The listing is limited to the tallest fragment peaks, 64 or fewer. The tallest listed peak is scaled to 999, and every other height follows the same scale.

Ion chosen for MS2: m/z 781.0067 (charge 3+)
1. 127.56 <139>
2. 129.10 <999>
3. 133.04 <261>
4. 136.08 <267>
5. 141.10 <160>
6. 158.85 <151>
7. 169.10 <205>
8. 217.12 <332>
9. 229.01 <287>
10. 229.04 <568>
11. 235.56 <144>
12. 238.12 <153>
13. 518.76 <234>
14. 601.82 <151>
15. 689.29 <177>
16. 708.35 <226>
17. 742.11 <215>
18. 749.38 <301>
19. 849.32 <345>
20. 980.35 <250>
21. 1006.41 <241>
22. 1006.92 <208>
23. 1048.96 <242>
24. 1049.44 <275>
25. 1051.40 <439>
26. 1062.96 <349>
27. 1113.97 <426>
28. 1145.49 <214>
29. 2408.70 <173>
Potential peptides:
1) KGDC[Carbamidomethyl]VEC[Carbamidomethyl]MAC[Carbamidomethyl]SDNTVRAGLTP	good
Elemental formula: C91H153N29O35S4 | Calculated mass: 2339.9967 Da | Error: +0.7 ppm | Backbone bonds with an ion: 6 of 20 | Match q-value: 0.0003 | Measured neutral mass: 2339.998 Da | Order not fixed by the main ion series: K1-E6, C10-G18, T20-P21
Matched peaks:
mz,ion
133.04,immonium C(cam)
169.10,b2-NH3
217.12,y2
689.29,b6
849.32,b7
980.35,b8
1006.41,b18²⁺
1051.40,b9
1062.96,b19²⁺

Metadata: The sample was obtained from Homo sapiens. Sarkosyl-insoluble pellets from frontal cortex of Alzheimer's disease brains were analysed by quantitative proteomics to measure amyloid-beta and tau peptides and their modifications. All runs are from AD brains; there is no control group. 1% sarkosyl extraction of frontal cortex, 100,000g pellet, trypsin or Lys-N digestion, stable isotope labelled standards, label-free LC-MS/MS on Orbitrap. Sample details: material: frontal cortex; clinical group: Alzheimer's disease. The protease here was Lys-N. Tandem mass spectra were obtained on Orbitrap Eclipse by means of HCD fragmentation.